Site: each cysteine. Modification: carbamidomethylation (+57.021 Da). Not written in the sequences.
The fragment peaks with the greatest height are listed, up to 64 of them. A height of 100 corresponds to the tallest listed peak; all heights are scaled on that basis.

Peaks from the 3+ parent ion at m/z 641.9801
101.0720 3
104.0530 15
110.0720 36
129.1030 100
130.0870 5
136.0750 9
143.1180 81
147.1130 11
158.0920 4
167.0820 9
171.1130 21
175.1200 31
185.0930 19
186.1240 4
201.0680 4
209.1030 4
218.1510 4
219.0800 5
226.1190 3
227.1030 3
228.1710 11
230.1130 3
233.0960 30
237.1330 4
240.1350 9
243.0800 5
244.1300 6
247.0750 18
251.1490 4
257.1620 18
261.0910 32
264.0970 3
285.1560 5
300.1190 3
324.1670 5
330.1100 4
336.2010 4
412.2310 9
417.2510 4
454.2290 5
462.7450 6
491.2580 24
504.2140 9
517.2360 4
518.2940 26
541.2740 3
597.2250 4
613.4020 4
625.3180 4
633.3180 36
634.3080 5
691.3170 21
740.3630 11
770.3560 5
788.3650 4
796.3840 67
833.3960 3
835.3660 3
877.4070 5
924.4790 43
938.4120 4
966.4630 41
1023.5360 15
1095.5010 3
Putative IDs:
1) GLGGGIMDKEPEAQEGHAK - 99%
Chemical formula: C80H130N24O29S
Theoretical neutral mass: 1922.9156 Da
Precursor error: +1.5 ppm
Matched intensity: 43%
Bonds covered: 9 of 18
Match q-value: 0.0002
From protein: N amino acid transport system protein (mtr, P38680)
Taxon: Neurospora crassa
Order taken from the database: G1-L2, G5-K9, P11-E12, A13-Q14, G16-H17
Interpreted peaks: 147.11: y1 +K | 218.15: y2 +A | 412.23: y4 +GH | 541.27: y5 +E | 740.36: y7 +AQ | 966.46: y9 +PE | 1095.50: y10 +E | 877.41: y17^2 | 171.11: b2 +GL | 285.16: b4 +GG | 129.10: y1-H2O | 130.09: y1-NH3 | 324.17: b5-H2O | 143.12: a2 | 257.16: a4 | 504.21: int(MDKE) | 101.07: Imm-Q | 104.05: Imm-M | 110.07: Imm-H

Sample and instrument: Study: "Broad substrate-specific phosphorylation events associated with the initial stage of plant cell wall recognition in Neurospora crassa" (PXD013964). Taxon: Neurospora crassa. The sample: strain: FGSC 2489; genotype: wild type; medium: Vogel's salts, pre-grown on 2% sucrose; treatment: D-galacturonic acid + L-rhamnose; dose: 1 mM each; time: 2 minute. The proteins were cleaved with trypsin. The instrument was Q Exactive.